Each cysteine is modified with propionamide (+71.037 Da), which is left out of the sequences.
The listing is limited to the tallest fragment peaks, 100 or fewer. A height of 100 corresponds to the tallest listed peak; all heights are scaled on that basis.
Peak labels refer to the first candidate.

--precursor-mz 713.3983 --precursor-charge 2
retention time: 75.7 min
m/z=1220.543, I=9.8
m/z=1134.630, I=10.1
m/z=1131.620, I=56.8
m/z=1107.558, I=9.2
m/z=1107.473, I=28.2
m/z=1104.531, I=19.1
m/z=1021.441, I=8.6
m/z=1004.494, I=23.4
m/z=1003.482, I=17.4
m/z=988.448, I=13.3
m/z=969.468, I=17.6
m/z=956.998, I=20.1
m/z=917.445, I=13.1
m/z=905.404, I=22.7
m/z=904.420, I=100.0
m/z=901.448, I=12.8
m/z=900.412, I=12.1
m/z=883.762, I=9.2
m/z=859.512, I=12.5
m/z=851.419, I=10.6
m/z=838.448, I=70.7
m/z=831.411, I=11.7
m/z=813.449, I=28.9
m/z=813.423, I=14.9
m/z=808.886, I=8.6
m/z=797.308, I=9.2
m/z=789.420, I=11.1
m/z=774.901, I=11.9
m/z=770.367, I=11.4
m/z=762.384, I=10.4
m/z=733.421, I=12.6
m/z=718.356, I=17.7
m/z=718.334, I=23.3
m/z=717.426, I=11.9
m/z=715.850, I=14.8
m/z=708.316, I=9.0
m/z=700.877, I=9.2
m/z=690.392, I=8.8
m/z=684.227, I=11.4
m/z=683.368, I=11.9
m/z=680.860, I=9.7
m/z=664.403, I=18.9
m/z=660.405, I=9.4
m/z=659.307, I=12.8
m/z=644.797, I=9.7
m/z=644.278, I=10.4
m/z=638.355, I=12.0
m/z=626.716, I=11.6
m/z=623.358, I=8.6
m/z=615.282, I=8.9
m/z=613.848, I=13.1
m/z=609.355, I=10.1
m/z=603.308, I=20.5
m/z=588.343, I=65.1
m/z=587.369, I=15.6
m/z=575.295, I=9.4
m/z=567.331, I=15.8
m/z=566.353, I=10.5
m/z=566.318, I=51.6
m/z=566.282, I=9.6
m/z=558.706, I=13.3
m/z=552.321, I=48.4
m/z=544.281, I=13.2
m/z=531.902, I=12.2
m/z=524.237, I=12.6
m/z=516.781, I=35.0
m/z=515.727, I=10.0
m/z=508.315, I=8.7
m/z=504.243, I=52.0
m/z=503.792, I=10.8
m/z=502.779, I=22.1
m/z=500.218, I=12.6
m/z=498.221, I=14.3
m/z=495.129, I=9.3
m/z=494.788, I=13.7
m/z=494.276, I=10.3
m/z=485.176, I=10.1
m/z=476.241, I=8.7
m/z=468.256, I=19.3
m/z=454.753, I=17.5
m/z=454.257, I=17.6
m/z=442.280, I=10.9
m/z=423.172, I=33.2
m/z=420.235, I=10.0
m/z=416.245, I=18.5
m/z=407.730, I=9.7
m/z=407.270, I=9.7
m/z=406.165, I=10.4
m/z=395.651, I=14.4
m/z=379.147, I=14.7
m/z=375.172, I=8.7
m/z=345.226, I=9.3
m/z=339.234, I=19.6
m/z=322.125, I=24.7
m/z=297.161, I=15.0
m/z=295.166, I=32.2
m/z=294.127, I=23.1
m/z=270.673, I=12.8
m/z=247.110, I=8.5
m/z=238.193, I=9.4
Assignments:
m/z 295.166: y2 +LY
m/z 588.343: y5 +PPV
m/z 762.384: y6 +C
m/z 339.234: b3 +LPK
m/z 664.403: b6 +PDL
m/z 838.448: b7 +C
m/z 468.256: b8²⁺ +P
m/z 516.781: b9²⁺ +P
m/z 1131.620: b10 +V
m/z 566.318: b10²⁺
m/z 613.848: b11-H2O²⁺
m/z 500.218: int PDLC
Candidate: LPKPDLCPPVLY 99%
Formula: C68H108N14O17S; Precursor mass error: +5.8 ppm; Explained intensity: 23%; Bond coverage: 6 of 11; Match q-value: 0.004; Taxon: Homo sapiens; Measured neutral mass: 1424.782 Da; Cleavage: one end was not made by the enzyme; Residues whose order the peaks leave open: L1-K3, P4-L6, L11-Y12

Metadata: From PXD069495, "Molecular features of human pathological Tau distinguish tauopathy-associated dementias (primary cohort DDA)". Material from Homo sapiens was analysed. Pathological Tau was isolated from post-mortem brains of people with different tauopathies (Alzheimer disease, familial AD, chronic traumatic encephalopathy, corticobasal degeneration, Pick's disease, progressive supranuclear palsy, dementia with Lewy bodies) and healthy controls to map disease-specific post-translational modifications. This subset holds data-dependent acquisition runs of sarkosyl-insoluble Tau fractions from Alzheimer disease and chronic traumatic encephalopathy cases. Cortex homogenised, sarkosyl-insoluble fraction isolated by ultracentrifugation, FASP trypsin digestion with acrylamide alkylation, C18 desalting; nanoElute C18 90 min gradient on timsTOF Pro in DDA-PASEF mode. Recorded for this sample: material: cerebral cortex; clinical group: chronic traumatic encephalopathy; extract: sarkosyl-insoluble fraction. Cleaved with trypsin. The instrument used was timsTOF Pro.